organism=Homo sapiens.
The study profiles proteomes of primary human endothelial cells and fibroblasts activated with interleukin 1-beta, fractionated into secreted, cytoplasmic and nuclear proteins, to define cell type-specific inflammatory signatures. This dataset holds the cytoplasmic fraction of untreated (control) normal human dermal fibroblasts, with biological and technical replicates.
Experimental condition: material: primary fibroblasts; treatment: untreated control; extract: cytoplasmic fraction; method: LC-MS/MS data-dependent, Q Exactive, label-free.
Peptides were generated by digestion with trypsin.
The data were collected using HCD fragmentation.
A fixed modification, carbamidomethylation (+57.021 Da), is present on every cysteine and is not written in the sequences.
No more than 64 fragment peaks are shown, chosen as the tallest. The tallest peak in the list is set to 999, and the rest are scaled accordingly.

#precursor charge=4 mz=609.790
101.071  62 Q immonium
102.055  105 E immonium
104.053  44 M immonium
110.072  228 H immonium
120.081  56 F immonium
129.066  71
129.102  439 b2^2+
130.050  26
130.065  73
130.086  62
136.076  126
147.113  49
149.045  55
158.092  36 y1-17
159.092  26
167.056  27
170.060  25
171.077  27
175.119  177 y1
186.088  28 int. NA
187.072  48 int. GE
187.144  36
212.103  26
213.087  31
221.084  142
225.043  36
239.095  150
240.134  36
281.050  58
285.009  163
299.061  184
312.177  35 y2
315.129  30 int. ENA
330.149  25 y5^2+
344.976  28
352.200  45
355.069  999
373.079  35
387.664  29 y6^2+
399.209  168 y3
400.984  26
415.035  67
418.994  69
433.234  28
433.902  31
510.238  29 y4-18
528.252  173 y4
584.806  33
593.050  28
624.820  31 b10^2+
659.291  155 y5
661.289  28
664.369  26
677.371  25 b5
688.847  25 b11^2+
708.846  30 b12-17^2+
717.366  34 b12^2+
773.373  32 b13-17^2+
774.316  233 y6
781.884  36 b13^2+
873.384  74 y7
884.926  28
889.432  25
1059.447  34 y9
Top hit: KKLCFKENAEQGEVDMESHR selected as M+1
Match confidence: 90%
Modifications: only the fixed ones | Molecular formula: C101H163N31O35S2 | Calculated monoisotopic mass: 2434.1369 Da | Intensity explained: 45% | Bond coverage: 12 of 19 | From protein: CD99 antigen (CD99, P14209) | Protein positions: 151-170 | Species: Homo sapiens